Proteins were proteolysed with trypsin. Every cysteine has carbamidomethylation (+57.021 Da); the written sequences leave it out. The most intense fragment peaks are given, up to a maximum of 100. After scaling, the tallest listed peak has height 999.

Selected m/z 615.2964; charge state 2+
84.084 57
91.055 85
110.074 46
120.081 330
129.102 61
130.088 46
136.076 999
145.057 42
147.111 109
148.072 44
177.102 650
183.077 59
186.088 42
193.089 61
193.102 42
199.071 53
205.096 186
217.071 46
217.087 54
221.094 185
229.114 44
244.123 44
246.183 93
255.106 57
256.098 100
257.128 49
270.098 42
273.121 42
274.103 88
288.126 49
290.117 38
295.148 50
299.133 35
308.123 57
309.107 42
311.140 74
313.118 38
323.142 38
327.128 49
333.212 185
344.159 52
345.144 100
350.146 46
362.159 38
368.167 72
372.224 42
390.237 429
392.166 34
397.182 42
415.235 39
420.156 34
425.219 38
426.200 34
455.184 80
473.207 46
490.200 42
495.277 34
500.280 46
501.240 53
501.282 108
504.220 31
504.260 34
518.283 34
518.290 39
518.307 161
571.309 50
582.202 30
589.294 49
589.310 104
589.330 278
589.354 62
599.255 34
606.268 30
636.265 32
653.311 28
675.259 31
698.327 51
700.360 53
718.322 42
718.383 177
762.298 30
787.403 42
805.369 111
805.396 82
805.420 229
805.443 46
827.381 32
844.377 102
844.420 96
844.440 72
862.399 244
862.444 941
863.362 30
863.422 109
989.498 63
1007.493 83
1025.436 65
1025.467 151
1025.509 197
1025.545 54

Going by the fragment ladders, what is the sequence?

Charge 2+ and m/z 615.2964 put the neutral mass of the precursor at 1228.578 Da.

The y ladder begins at 19.018 (water plus a proton) and is read from the C-terminus:
y1 147.111: +128.093 = K
y2 246.183: +99.072 = V
y3 333.212: +87.029 = S
y4 390.237: +57.025 = G
y5 518.290: +128.053 = Q
y6 589.330: +71.040 = A
y7 718.383: +129.053 = E
y8 805.396: +87.013 = S
Step from the final y ion to the whole peptide (MH+): 424.19 = residues left unassigned

Beginning at a proton (1.007), read the b ions from the N-terminus:
b2 205.096: +204.089 = tentatively F + G, order unknown
b3 368.167: +163.071 = Y

b 368.167 plus y 805.396 differs from the neutral mass plus two protons by 57.03 = G

Reading, N- to C-terminus: <gap 204.089>YGSEAQGSVK (unresolved stretches are given as masses).

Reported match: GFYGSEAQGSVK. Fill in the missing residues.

204.089 Da is GF, whose residues add up to 204.090.
Peptide mass: 1228.572 Da (calculated).

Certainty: near certain
What each peak is: 147.111 = y1, 246.183 = y2, 333.212 = y3, 390.237 = y4, 518.290 = y5, 589.330 = y6, 718.383 = y7, 805.396 = y8, 862.444 = y9, 1025.509 = y10, 205.096 = b2, 368.167 = b3, 129.102 = y1-H2O, 130.088 = y1-NH3, 372.224 = y4-H2O, 500.280 = y5-H2O, 501.282 = y5-NH3, 571.309 = y6-H2O, 700.360 = y7-H2O, 787.403 = y8-H2O, 844.420 = y9-H2O, 1007.493 = y10-H2O, 504.260 = y10-H2O(2+), 350.146 = b3-H2O, 177.102 = a2, 606.268 = precursor-H2O(2+), 186.088 = QG internal, 199.071 = SE-H2O internal, 217.087 = SE internal, 221.094 = YG internal, 255.106 = QGS-H2O internal, 256.098 = GSE-H2O internal, 257.128 = AQG internal, 273.121 = QGS internal, 274.103 = GSE internal, 290.117 = YGS-H2O internal, 308.123 = YGS internal, 311.140 = FY internal, 344.159 = AQGS internal, 345.144 = GSEA internal, 120.081 = immonium F, 136.076 = immonium Y